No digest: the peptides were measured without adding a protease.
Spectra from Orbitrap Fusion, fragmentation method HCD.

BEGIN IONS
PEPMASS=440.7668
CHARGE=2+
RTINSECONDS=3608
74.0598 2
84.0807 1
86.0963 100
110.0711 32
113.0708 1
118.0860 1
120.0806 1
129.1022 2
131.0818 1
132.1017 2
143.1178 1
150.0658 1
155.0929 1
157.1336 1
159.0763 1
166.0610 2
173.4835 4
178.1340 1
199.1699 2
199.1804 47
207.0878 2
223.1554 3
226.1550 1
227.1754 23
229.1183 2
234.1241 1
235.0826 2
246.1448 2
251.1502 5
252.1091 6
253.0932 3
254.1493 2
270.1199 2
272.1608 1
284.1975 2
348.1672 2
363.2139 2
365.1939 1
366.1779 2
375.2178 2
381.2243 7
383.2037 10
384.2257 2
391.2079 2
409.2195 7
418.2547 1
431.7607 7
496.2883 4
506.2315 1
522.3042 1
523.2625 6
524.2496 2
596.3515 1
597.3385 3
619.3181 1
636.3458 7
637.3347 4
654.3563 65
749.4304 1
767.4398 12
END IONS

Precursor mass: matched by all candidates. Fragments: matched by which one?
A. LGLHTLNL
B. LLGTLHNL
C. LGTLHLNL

B, i.e. LLGTLHNL. Matched b and y fragment ions: 9 for A, 12 for B and 9 for C.

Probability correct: 0.99
Annotated peaks:
y1 132.1017
y2 246.1448
y3 383.2037
y4 496.2883
y5 597.3385
y6 654.3563
y7 767.4398
y7 2+ 384.2257
b2 227.1754
b3 284.1975
b7 749.4304
b7 2+ 375.2178
y2-NH3 229.1183
y3-H2O 365.1939
y3-NH3 366.1779
y6-H2O 636.3458
y6-NH3 637.3347
a2 199.1804
parent-H2O 2+ 431.7607
internal-GT-CO 131.0818
internal-GT 159.0763
internal-LH-CO 223.1554
internal-LH 251.1502
internal-HN 252.1091
internal-LGT-H2O 254.1493
internal-LGT 272.1608
internal-GTLH 409.2195
imm. T 74.0598
imm. L/I 86.0963
imm. H 110.0711